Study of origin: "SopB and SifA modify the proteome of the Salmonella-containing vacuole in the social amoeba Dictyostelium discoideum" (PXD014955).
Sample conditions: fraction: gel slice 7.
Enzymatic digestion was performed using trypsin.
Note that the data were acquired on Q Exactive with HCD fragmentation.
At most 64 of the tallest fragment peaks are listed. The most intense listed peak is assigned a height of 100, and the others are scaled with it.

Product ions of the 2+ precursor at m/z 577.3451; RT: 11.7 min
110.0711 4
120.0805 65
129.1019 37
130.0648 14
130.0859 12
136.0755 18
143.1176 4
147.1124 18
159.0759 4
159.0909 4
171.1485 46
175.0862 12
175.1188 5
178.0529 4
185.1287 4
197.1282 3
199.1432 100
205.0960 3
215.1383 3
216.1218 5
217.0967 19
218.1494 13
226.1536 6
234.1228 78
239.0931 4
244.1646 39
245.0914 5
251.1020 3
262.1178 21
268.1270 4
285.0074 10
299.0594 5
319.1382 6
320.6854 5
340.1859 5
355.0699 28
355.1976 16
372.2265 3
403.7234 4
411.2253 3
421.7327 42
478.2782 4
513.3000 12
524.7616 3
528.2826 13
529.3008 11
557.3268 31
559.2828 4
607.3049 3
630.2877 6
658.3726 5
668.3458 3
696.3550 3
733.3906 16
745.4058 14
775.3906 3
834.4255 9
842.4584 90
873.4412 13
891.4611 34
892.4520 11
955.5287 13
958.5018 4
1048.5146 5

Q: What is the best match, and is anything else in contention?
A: VVIPSTPIEAK (0.99)

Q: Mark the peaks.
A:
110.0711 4 n/a
120.0805 65 n/a
129.1019 37 y1-18
130.0648 14 n/a
130.0859 12 y1-17
136.0755 18 n/a
143.1176 4 n/a
147.1124 18 y1
159.0759 4 n/a
159.0909 4 n/a
171.1485 46 a2
175.0862 12 n/a
175.1188 5 n/a
178.0529 4 n/a
185.1287 4 n/a
197.1282 3 n/a
199.1432 100 b2
205.0960 3 n/a
215.1383 3 n/a
216.1218 5 n/a
217.0967 19 n/a
218.1494 13 y2
226.1536 6 n/a
234.1228 78 n/a
239.0931 4 n/a
244.1646 39 n/a
245.0914 5 n/a
251.1020 3 n/a
262.1178 21 n/a
268.1270 4 n/a
285.0074 10 n/a
299.0594 5 n/a
319.1382 6 n/a
320.6854 5 y6-18^2
340.1859 5 internal PIE
355.0699 28 n/a
355.1976 16 n/a
372.2265 3 n/a
403.7234 4 n/a
411.2253 3 internal PIEA
421.7327 42 y8^2
478.2782 4 y9^2
513.3000 12 n/a
524.7616 3 n/a
528.2826 13 n/a
529.3008 11 n/a
557.3268 31 y5
559.2828 4 n/a
607.3049 3 n/a
630.2877 6 n/a
658.3726 5 y6
668.3458 3 n/a
696.3550 3 n/a
733.3906 16 n/a
745.4058 14 y7
775.3906 3 n/a
834.4255 9 n/a
842.4584 90 y8
873.4412 13 n/a
891.4611 34 n/a
892.4520 11 n/a
955.5287 13 n/a
958.5018 4 n/a
1048.5146 5 n/a

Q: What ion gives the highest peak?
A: The annotation at m/z 199.1432 is b2, which stands for the first 2 residues (VV), charge 1+.

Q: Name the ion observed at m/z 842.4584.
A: Identity of m/z 842.4584: y8 - the last 8 residues (PSTPIEAK), charge 1+.